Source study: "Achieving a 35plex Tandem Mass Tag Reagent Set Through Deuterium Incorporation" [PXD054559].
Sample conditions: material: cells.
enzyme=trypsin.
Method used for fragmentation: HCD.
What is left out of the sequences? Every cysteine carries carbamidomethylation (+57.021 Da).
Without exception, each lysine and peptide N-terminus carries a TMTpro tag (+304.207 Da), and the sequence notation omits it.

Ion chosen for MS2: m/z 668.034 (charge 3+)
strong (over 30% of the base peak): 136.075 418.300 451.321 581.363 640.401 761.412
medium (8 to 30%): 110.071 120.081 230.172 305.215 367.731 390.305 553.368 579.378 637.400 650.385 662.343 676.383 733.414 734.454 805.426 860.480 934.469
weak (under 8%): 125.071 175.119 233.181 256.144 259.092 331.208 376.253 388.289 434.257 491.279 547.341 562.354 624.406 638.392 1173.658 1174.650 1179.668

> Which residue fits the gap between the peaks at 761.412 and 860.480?
Between the peaks lies a gap of 99.068, matching valine (V), for which the residue mass is 99.068.

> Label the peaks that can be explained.
  451.321 y1
  637.400 y2
  734.454 y3
  367.731 y3^2
  376.253 b1
  491.279 b2
  662.343 b5
  761.412 b6
  860.480 b7
  733.414 a6
  136.075 imm. Y
  305.215 tag ion

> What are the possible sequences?
ADGGGVVYSGTPWK - 0.99

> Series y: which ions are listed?
y1, y2 and y3.

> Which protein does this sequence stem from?
Terminal nucleotidyltransferase 4B (TENT4B, Q8NDF8), residues 96 to 109.